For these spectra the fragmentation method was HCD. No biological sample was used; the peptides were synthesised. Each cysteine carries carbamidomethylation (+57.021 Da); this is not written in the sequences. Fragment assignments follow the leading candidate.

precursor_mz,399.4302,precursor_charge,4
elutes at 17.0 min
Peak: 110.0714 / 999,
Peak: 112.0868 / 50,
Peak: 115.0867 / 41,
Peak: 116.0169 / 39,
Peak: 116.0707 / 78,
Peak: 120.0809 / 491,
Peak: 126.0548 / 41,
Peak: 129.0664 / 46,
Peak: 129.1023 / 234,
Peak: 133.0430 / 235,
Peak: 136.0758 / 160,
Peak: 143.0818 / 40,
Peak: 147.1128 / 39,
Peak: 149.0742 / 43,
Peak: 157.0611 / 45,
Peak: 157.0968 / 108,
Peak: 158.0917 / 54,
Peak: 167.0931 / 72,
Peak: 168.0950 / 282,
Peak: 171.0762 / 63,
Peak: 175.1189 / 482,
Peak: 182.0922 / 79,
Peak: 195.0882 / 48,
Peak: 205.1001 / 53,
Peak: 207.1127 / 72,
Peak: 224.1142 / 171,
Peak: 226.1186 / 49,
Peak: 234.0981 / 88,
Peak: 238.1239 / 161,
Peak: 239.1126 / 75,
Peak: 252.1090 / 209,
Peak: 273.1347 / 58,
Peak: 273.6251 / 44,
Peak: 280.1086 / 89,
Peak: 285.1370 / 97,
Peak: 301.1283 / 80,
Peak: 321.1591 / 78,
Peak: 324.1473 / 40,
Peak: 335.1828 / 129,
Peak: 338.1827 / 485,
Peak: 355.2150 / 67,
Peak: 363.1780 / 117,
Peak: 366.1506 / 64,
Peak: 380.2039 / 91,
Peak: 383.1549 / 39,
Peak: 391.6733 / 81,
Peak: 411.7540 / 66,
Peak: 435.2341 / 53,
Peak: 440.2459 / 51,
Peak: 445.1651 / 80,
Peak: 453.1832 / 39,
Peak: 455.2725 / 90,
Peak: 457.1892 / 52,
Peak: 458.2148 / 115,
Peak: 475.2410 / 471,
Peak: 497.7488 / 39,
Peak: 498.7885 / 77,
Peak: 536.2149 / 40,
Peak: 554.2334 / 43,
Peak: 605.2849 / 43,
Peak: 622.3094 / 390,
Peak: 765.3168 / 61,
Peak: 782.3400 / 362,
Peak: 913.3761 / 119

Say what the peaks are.
mz,ion
110.0714,imm(H)
112.0868,imm(R-NH3)
120.0809,imm(F)
133.0430,imm(C(cam))
136.0758,imm(Y)
158.0917,y1-NH3+
167.0931,int. GH-CO
175.1189,y1+
182.0922,b4-NH3++
195.0882,int. GH
224.1142,int. HN-CO
226.1186,b3-NH3+
238.1239,y3++
239.1126,b5-NH3++
252.1090,int. HN
273.1347,int. HY-CO
285.1370,int. FH
301.1283,int. HY
321.1591,y2-NH3+
338.1827,y2+
363.1780,b4-NH3+
366.1506,int. GGHN
380.2039,b4+
391.6733,y5++
445.1651,int. CFH
457.1892,y6++
458.2148,y3-NH3+
475.2410,y3+
605.2849,y4-NH3+
622.3094,y4+
765.3168,y5-NH3+
782.3400,y5+
913.3761,y6+

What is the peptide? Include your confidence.
KGGHNSTMCFHYR, 0.99

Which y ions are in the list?
y1, y2, y3, y4, y5 and y6.

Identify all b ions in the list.
b4.

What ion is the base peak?
Ion: imm(H). m/z: 110.0714. Corresponds to the immonium ion of histidine.

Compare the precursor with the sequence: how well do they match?
Error -0.8 ppm vs. calculated m/z 399.4305.